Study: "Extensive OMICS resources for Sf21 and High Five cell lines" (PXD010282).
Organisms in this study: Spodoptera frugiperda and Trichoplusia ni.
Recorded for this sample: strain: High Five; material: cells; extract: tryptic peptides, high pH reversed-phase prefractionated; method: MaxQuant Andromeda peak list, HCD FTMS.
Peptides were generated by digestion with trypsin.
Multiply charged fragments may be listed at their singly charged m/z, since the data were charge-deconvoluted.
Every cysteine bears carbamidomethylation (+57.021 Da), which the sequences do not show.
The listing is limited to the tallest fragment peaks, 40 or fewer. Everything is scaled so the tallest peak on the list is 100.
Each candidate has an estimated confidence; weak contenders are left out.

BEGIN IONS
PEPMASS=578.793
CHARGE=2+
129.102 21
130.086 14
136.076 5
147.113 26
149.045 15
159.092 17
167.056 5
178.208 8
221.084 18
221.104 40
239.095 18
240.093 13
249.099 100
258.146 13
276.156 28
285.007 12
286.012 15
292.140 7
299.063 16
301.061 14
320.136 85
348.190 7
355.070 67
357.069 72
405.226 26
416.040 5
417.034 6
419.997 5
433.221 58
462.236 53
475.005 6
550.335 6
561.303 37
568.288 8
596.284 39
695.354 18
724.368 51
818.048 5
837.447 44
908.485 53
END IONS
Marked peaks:
y1-H2O: 129.102
y1-NH3: 130.086
Y immonium: 136.076
y1: 147.113
W immonium: 159.092
a2: 221.104
b2: 249.099
y2-H2O: 258.146
y2: 276.156
a3: 292.140
b3: 320.136
int. ALY: 348.190
a4: 405.226
b4: 433.221
y3: 462.236
y4: 561.303
a5: 568.288
b5: 596.284
b6: 695.354
y5: 724.368
y6: 837.447
y7: 908.485
Best candidate: (pyro)-QHALYVWEK, very strong
Explained intensity: 71%
Cleavages seen: 7 of 8
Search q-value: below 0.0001
Protein match: Retinoblastoma-binding protein 5 homolog isoform X1 (LOC113497260, A0A7E5VW76)
Location: 272-280
Precursor neutral mass: 1155.571 Da